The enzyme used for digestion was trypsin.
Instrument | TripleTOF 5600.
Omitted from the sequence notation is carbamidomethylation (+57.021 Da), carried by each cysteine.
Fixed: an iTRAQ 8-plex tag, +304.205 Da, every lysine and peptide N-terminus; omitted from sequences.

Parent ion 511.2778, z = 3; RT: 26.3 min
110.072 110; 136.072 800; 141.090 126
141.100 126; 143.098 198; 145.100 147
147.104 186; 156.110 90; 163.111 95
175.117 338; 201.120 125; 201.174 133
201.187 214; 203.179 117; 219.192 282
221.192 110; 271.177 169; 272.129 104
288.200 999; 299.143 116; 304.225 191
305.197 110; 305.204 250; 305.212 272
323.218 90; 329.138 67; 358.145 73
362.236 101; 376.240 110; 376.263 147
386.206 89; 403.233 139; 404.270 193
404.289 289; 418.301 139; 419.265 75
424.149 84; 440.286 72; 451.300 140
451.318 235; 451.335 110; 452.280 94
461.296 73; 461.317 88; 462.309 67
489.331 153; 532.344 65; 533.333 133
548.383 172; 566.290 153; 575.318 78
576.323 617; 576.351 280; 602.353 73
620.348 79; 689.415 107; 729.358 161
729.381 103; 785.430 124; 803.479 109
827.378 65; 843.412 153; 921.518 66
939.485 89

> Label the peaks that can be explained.
m/z 175.117: y1 +R
m/z 288.200: y2 +I
m/z 403.233: y3 +D
m/z 566.290: y4 +Y
m/z 729.358: y5 +Y
m/z 843.412: y6 +N
m/z 461.296: b2 +VG
m/z 576.323: b3 +D
m/z 689.415: b4 +I
m/z 271.177: y2-NH3
m/z 386.206: y3-NH3
m/z 785.430: b5-H2O
m/z 136.072: imm(Y)
m/z 305.212: tag ion

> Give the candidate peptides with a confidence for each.
VGDINYYDIR
P(correct): 0.99

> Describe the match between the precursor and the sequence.
By calculation the m/z is 511.2734, which means an error of +8.5 ppm.

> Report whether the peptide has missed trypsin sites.
None.

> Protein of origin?
Carboxypeptidase (Ahy_B09g098868, A0A444XSB2), residues 332 to 341 (not unique: other genes encoding it, 2).